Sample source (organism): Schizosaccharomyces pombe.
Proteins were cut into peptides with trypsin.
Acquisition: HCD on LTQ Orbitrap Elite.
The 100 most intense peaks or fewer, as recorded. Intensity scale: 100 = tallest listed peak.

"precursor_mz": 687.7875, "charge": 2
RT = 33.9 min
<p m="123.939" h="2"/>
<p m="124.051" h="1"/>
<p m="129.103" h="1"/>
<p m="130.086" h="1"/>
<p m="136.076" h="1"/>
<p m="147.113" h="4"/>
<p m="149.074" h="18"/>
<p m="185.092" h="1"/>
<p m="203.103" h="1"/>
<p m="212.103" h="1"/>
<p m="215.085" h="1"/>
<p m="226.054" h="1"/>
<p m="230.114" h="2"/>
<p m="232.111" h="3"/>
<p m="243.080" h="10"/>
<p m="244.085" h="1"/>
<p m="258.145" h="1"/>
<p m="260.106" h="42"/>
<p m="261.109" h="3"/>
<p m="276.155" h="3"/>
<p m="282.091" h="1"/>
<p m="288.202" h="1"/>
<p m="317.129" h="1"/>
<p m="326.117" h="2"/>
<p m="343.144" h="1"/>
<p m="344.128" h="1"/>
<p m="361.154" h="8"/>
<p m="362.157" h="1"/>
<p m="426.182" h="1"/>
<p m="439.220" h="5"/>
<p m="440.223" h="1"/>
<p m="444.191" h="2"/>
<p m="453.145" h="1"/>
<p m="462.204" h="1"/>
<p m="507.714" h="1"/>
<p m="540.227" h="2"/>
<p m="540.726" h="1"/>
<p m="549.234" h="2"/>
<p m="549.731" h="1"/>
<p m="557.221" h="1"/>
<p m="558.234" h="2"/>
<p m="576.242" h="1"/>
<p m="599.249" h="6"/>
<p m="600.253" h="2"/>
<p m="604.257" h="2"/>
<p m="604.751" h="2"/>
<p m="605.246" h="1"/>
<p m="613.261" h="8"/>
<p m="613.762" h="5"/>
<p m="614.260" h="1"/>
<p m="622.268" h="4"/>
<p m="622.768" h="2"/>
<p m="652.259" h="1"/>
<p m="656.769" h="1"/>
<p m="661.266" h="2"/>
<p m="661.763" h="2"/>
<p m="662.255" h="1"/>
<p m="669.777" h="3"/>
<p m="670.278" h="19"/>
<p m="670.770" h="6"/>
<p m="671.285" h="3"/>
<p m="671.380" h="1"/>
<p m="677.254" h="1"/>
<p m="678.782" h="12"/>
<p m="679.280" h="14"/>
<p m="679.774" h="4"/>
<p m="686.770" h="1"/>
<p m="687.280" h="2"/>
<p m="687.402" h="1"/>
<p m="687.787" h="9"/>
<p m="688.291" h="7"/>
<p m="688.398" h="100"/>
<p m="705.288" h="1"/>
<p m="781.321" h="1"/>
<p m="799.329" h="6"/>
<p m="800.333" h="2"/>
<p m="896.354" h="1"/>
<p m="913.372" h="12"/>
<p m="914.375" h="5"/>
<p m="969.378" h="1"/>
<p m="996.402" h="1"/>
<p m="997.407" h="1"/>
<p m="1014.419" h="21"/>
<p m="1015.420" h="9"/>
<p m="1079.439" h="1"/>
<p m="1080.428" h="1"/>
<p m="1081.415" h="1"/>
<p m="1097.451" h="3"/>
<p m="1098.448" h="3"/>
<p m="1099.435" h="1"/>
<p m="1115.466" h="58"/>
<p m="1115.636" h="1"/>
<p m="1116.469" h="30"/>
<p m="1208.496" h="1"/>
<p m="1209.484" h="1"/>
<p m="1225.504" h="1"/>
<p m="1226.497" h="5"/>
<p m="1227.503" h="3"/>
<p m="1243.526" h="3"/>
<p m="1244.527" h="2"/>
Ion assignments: 129.103 = y1-H2O+, 130.086 = y1-NH3+, 136.076 = immonium Y, 147.113 = y1+, 185.092 = int TT-H2O, 203.103 = int TT, 212.103 = int QT-H2O, 230.114 = int QT, 232.111 = a2+, 243.080 = b2-NH3+, 244.085 = b2-NH3+ 13C, 258.145 = y2-H2O+, 260.106 = b2+, 261.109 = b2+ 13C, 276.155 = y2+, 343.144 = b3-H2O+, 344.128 = b3-NH3+, 361.154 = b3+, 362.157 = b3+ 13C, 439.220 = y3+, 440.223 = y3+ 13C, 444.191 = b4-H2O+, 453.145 = int C(+57.02)YE, 462.204 = b4+, 507.714 = y8++, 549.234 = y9-H2O++, 549.731 = y9-H2O++ 13C, 558.234 = y9++, 576.242 = b5+, 599.249 = y4+, 600.253 = y4+ 13C, 613.261 = y10-H2O++, 613.762 = y10-H2O++ 13C, 614.260 = y10-H2O++ 13C2, 622.268 = y10++, 622.768 = y10++ 13C, 678.782 = prec-H2O++, 679.280 = prec-NH3++, 687.787 = prec++, 688.291 = prec++ 13C, 705.288 = b6+, 781.321 = y6-H2O+, 799.329 = y6+, 800.333 = y6+ 13C, 913.372 = y7+, 914.375 = y7+ 13C, 996.402 = y8-H2O+, 1014.419 = y8+, 1015.420 = y8+ 13C, 1081.415 = b9-H2O+, 1097.451 = y9-H2O+, 1098.448 = y9-H2O+ 13C, 1115.466 = y9+, 1116.469 = y9+ 13C, 1225.504 = y10-H2O+, 1226.497 = y10-NH3+, 1227.503 = y10-NH3+ 13C, 1243.526 = y10+, 1244.527 = y10+ 13C
Best match: MQTTNEAC(+57.02)YEK
Posterior probability: 99%
Mods: carbamidomethylation on C8; From protein: Pre-mRNA-splicing factor brr2 (brr2, Q9UT24); Taxon: Schizosaccharomyces pombe; Neutral mass: 1373.560 Da; Order taken from the database: none